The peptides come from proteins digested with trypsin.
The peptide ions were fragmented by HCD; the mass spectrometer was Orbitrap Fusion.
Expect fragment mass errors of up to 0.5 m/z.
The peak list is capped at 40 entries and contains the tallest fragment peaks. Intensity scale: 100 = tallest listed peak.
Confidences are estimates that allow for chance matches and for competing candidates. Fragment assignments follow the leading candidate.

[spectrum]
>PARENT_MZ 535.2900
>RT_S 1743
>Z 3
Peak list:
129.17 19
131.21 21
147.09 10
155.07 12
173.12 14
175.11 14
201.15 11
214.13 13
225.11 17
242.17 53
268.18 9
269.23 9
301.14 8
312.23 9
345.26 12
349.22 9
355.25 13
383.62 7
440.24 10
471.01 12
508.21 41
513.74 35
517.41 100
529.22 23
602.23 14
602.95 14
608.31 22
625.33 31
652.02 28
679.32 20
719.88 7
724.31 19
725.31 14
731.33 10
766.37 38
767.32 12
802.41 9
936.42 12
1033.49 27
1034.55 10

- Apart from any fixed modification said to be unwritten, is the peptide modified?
  No modification to report.

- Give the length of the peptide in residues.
  Length: 15 residues.

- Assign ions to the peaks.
  175.11 y1 +R | 440.24 y3 +HQ | 269.23 y4^2+ +P | 608.31 y5 +A | 679.32 y6 +A | 766.37 y7 +S | 383.62 y7^2+ | 936.42 y9 +GL | 1033.49 y10 +P | 517.41 y10^2+ | 345.26 y10^3+ | 625.33 y12^2+ +SE | 242.17 b2 +LQ | 355.25 b3 +I | 508.21 y10-H2O^2+ | 225.11 b2-NH3 | 214.13 a2 | 767.32 y7 isotope | 1034.55 y10 isotope

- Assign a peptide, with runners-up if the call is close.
  LQISEPGLSAAPHQR
Certainty: near certain

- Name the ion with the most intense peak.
  mz=517.41; ion=y10^2+; description=the last 10 residues (PGLSAAPHQR), charge 2+